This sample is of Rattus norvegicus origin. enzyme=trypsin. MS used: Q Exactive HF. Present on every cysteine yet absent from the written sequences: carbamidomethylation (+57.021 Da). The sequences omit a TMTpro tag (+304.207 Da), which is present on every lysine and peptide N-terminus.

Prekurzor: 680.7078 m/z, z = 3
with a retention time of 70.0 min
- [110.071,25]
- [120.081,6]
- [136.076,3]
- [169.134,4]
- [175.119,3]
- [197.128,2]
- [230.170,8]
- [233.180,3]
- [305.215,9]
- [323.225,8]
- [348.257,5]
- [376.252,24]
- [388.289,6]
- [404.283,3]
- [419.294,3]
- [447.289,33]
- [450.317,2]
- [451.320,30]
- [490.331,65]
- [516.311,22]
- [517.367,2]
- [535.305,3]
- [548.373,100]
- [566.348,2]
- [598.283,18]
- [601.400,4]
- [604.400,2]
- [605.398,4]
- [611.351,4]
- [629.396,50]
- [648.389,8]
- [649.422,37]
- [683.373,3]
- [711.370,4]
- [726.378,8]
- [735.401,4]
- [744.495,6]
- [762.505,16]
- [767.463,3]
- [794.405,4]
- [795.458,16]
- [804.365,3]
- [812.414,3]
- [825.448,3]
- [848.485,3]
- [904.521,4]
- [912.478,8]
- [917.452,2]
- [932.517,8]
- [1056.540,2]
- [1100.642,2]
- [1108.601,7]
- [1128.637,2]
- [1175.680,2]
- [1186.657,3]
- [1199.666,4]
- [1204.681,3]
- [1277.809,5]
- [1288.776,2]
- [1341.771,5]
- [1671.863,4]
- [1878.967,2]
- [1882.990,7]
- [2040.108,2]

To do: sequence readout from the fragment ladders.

Precursor (3+) at m/z 680.7078: neutral mass 2039.102 Da.

In the y series, reading runs from the C-terminus and begins at water plus a proton (19.018):
y1 451.320: +432.302 = K(+304.21)
y2 611.351: +160.031 = C(+57.02)
y3 726.378: +115.027 = D
y4 825.448: +99.070 = V
y5 912.478: +87.030 = S
y7 1108.601: +196.123 = a gap that fits P + V (order open)
Intact peptide (MH+) less the final y ion: 931.51 = an unread stretch

b fragments, read from the N-terminus, starting with one proton (1.007):
b2 535.305: +534.298 = a gap that fits E + T, or M + V, after taking off the terminal +304.21 (order open)
b3 648.389: +113.084 = L/I
b4 795.458: +147.069 = F
b5 932.517: +137.059 = H
b7 1128.637: +196.120 = a gap that fits P + V (order open)

Combined: {534.298}LFH{196.120}SVDCK. These steps give only the mass of each gap. L stands for leucine or isoleucine, which have the same mass.

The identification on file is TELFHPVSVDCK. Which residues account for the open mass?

[TMTpro]-TE accounts for the 534.298 gap (calc. 534.297).
PV accounts for the 196.120 gap (calc. 196.121).
Its calculated mass is 2039.101 Da, and the precursor gives 2039.102.

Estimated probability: 99%
Marked peaks: 451.320 y1 | 110.071 imm(H) | 795.458 b4 | 305.215 intact tag | 932.517 b5 | 912.478 y5 | 726.378 y3 | 648.389 b3 | 1108.601 y7 | 120.081 imm(F) | 611.351 y2 | 904.521 a5 | 535.305 b2 | 767.463 a4 | 825.448 y4 | 2040.108 precursor | 1128.637 b7 | 1100.642 a7